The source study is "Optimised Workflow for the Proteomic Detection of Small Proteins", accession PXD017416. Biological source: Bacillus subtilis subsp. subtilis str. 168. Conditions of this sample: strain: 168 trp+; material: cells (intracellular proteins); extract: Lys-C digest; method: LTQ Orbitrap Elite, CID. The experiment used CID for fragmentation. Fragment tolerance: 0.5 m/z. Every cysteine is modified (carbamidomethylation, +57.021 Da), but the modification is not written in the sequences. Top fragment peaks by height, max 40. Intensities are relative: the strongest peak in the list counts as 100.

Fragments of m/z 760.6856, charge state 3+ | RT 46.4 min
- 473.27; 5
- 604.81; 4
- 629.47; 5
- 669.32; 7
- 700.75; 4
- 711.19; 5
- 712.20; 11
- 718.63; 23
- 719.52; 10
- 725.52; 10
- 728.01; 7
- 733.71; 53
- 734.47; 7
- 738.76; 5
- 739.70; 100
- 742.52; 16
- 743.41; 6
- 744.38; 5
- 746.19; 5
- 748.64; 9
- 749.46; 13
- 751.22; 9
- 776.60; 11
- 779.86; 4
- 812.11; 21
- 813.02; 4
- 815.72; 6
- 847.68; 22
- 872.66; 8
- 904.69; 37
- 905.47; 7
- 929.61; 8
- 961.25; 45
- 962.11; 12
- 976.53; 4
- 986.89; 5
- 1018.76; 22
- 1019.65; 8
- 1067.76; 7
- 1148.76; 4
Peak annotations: y11 2+ (604.81); y12 2+ +E (669.32); y13 2+ +V (718.63); y14 2+ +D (776.60); y15 2+ +A (812.11); y16 2+ +A (847.68); y17 2+ +N (904.69); y18 2+ +L (961.25); y19 2+ +D (1018.76); b4 (473.27); b14 2+ (751.22); b14-H2O 2+ (742.52)
Top hit: M(+15.99)PDLNAADVEAAMRM(+15.99)VEGTAR - moderate, 70%; alternatively M(+15.99)PDLNAADVEAAM(+15.99)RMVEGTAR - very low, 25%
Protein's organism: Bacillus subtilis